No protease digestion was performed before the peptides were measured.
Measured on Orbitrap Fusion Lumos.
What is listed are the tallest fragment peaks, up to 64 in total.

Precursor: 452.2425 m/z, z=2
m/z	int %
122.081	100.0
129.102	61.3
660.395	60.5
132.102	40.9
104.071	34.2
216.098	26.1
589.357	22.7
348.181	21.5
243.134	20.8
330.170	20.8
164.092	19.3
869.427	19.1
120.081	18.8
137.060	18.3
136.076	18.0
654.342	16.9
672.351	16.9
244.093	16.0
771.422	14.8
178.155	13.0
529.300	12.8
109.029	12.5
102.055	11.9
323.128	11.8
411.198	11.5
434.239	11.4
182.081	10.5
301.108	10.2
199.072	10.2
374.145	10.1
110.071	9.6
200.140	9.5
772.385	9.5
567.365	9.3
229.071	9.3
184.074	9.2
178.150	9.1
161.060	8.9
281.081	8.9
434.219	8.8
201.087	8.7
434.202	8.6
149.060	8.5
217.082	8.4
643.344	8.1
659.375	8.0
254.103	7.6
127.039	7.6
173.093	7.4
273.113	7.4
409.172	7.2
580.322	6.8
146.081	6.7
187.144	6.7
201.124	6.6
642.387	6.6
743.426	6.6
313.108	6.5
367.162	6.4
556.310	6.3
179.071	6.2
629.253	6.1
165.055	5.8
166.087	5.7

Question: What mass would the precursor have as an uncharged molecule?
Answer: The value is 902.470 Da, the product of (m/z − 1.00728) and 2.

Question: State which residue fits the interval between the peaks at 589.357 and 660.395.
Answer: Difference 71.038, in line with alanine (A) (residue mass 71.037).

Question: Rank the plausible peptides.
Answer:
#1 NEAKLSEL (confidence 98%)

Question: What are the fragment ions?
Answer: 132.102 -> y1; 348.181 -> y3; 589.357 -> y5; 660.395 -> y6; 244.093 -> b2; 556.310 -> b5; 643.344 -> b6; 772.385 -> b7; 243.134 -> y2-H2O; 330.170 -> y3-H2O; 642.387 -> y6-H2O; 771.422 -> y7-H2O; 216.098 -> a2; 102.055 -> immonium E

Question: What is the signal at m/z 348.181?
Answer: The peak at m/z 348.181 comes from y3, that is, the last 3 residues (SEL), charge 1+.

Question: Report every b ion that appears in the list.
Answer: b2, b5, b6 and b7.

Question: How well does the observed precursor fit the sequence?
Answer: The deviation from the calculated m/z of 452.2427 is -0.5 ppm.